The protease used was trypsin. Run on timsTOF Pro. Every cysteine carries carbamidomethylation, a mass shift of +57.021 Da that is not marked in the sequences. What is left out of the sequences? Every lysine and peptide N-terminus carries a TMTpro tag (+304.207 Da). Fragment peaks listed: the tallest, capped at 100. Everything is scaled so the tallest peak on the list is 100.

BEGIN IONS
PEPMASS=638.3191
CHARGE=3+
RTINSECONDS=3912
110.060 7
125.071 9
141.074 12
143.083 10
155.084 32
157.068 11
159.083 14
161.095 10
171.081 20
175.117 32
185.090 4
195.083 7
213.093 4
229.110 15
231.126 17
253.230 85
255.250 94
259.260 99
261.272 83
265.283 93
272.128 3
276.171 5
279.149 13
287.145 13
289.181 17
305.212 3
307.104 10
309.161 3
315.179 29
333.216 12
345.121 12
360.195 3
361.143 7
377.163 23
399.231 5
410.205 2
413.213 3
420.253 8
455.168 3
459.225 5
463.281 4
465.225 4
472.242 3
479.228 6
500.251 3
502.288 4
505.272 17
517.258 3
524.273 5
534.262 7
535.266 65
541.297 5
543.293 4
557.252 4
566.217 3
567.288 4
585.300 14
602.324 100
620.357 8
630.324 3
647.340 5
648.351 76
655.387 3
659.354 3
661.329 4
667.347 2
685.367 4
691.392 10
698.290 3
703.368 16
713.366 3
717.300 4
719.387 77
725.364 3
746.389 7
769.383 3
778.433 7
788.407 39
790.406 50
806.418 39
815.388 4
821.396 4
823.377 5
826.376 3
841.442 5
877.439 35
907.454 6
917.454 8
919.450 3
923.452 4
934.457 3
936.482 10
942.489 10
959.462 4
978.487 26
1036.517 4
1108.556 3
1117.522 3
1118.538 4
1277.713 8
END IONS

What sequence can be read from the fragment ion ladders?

A precursor at m/z 638.3191 with charge 3+ means a neutral mass of 1911.935 Da.

y ladder as read from the C-terminus, with water plus a proton (19.018) as the base:
y1 175.117: +156.099 = R
y2 276.171: +101.054 = T
y(n) 505.272: +229.101 = a gap, perhaps Q + T
y(n) 602.324: +97.052 = P
y(n) 703.368: +101.044 = T
y(n) 790.406: +87.038 = S
y(n) 877.439: +87.033 = S
y(n) 978.487: +101.048 = T
Subtracting the last y ion from MH+: 934.46 = a gap, not read here

b-ion ladder, read starting at the N-terminus, from a single proton (1.007):
b2 535.266: +534.259 = tentatively D + D, after taking off the terminal +304.21
b3 648.351: +113.085 = L/I
b4 719.387: +71.036 = A
b5 806.418: +87.031 = S
b7 1036.517: +230.099 = a gap, perhaps E + T, or M + V

Across the two ladders, b 806.418 to the complement of y 978.487: 129.05 = E

These steps get as far as [534.259]LASETSSTP[229.101]TR, leaving the gaps open. Leu and Ile weigh the same, so both are written L.

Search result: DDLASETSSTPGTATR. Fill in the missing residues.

534.259: [TMTpro]-DD, 534.261 by calculation
229.101: GTA, 229.106 by calculation
Peptide mass: 1911.935 Da (calculated).

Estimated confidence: very high, 99%
Peak annotations: 175.117 is y1; 276.171 is y2; 305.212 is tag ion; 377.163 is TSST internal; 505.272 is y5; 517.258 is b2-H2O; 535.266 is b2; 585.300 is y6-NH3; 602.324 is y6; 620.357 is a3; 648.351 is b3; 685.367 is y7-H2O; 691.392 is a4; 703.368 is y7; 719.387 is b4; 788.407 is b5-H2O; 790.406 is y8; 806.418 is b5; 877.439 is y9; 917.454 is b6-H2O; 978.487 is y10; 1036.517 is b7